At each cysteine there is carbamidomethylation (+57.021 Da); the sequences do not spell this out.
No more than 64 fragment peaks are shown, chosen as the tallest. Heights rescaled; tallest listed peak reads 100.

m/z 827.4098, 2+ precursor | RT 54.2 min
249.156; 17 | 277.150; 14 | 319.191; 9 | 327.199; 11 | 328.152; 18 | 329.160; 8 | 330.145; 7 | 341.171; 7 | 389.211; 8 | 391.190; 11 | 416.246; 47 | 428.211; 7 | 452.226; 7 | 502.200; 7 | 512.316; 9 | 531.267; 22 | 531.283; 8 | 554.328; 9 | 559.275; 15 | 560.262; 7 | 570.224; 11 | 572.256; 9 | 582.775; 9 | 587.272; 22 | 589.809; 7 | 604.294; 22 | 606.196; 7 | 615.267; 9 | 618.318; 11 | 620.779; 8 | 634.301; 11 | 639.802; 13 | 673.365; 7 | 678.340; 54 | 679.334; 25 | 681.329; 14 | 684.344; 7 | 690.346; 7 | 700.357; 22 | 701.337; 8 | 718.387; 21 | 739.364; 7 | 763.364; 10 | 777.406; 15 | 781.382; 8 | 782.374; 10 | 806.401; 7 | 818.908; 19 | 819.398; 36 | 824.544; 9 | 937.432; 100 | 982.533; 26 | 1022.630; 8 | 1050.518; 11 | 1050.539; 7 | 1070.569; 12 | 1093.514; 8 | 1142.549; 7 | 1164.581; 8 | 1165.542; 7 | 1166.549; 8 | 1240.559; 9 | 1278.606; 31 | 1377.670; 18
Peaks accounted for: 249.156 (a2), 277.150 (b2), 319.191 (y3), 327.199 (int(LVN)), 389.211 (y7²⁺), 416.246 (y4), 502.200 (int(NNIC)), 531.283 (y5), 582.775 (y10²⁺), 587.272 (b5-NH3), 604.294 (b5), 639.802 (y11²⁺), 678.340 (y6), 700.357 (b6-NH3), 777.406 (y7), 818.908 (precursor-NH3²⁺), 937.432 (y8), 1050.539 (y9), 1164.581 (y10), 1278.606 (y11), 1377.670 (y12)
Sequences that fit:
#1 YLVNNICVFDPTAK [99%]
Precursor mass error: -11.0 ppm | Bonds covered: 10 of 13

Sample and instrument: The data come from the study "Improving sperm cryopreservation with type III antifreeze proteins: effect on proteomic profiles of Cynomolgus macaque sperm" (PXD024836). The sample: organism: Macaca fascicularis; material: sperm. Proteins were subjected to digestion with trypsin. The mass spectrometer was timsTOF Pro.